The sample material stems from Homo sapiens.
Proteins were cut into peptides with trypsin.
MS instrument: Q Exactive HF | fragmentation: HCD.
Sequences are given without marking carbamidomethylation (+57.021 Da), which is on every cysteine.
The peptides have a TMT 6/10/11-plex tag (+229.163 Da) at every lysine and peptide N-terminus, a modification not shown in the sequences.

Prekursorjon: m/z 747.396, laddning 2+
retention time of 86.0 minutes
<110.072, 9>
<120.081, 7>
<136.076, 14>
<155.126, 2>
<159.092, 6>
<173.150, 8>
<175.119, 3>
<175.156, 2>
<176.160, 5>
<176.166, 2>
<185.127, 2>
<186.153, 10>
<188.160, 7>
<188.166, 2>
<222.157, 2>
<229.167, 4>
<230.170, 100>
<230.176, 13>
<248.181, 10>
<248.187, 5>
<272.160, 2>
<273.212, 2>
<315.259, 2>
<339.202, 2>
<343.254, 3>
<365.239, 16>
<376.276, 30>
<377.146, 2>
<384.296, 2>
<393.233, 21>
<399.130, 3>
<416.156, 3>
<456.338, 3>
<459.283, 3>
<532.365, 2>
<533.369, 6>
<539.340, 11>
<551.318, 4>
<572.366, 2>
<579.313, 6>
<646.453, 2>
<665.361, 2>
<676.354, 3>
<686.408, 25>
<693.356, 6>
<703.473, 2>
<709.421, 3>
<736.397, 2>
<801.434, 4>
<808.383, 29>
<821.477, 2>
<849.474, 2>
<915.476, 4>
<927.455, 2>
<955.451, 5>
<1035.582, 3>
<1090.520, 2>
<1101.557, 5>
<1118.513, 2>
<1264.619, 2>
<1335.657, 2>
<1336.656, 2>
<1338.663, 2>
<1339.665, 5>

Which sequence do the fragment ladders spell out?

Taking the precursor at m/z 747.396 with its charge of 2+, we get a neutral mass of 1492.777 Da.

y ladder, read from the C-terminal end, beginning with water plus a proton (19.018):
y1 376.276: +357.258 = K(+229.16)
y2 539.340: +163.064 = Y
y3 686.408: +147.068 = F
y4 801.434: +115.026 = D
y5 915.476: +114.042 = N
y6 1101.557: +186.081 = W
Delta mass, final y ion to intact peptide (MH+): 392.23 = Y with the terminal +229.16

Here is the b series, read from the N-terminus and starting from a proton (1.007):
b1 393.233: +392.226 = Y with the terminal +229.16
b2 579.313: +186.080 = W
b3 693.356: +114.043 = N
b4 808.383: +115.027 = D
b5 955.451: +147.068 = F
b6 1118.513: +163.062 = Y
Delta (MH+ - H2O - last b): 357.26 = K(+229.16)

Peptide match YWNDFYK; calc. mass 1492.776 Da.

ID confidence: very strong
Ions assigned: 376.276 y1 | 539.340 y2 | 686.408 y3 | 801.434 y4 | 915.476 y5 | 1101.557 y6 | 393.233 b1 | 579.313 b2 | 693.356 b3 | 808.383 b4 | 955.451 b5 | 1118.513 b6 | 365.239 a1 | 551.318 a2 | 665.361 a3 | 927.455 a5 | 1090.520 a6 | 377.146 internal NDF | 416.156 internal WND | 120.081 imm. F | 136.076 imm. Y | 159.092 imm. W | 230.170 intact tag